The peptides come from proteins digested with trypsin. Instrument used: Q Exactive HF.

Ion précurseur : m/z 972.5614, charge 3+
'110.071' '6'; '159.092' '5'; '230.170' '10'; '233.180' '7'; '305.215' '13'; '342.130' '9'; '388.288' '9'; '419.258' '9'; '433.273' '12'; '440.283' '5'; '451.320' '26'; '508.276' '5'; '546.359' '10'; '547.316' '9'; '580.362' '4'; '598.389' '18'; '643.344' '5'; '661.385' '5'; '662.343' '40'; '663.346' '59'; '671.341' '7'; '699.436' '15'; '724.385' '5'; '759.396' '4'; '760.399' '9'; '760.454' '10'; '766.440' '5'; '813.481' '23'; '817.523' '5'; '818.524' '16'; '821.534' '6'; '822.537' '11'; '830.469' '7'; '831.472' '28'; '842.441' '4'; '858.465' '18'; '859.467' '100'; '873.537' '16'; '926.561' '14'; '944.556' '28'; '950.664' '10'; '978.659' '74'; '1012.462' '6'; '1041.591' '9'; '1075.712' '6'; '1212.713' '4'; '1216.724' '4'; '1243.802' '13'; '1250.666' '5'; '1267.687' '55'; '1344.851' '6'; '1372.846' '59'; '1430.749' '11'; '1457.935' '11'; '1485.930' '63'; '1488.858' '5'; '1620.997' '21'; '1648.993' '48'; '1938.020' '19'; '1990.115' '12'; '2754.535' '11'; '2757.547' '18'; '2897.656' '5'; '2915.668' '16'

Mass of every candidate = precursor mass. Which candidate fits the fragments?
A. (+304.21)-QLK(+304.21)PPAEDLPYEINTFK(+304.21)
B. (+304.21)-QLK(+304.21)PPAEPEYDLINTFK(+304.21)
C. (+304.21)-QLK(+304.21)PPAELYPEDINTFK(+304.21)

Answer: C
Matching b and y ions: 13 for A, 13 for B and 18 for C.

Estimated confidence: near certain, 99%
Peak annotations: 305.215 is whole tag, 342.130 is int(PED), 433.273 is b1, 451.320 is y1, 508.276 is int(PPAEL), 546.359 is b2, 598.389 is y2, 671.341 is int(PPAELY), 699.436 is y3, 813.481 is y4, 926.561 is y5, 950.664 is a3, 978.659 is b3, 1041.591 is y6, 1075.712 is b4, 1243.802 is b6, 1250.666 is y8-NH3, 1267.687 is y8, 1344.851 is a7, 1372.846 is b7, 1430.749 is y9, 1457.935 is a8, 1485.930 is b8, 1620.997 is a9, 1648.993 is b9, 1938.020 is y14, 1990.115 is b12, 2915.668 is parent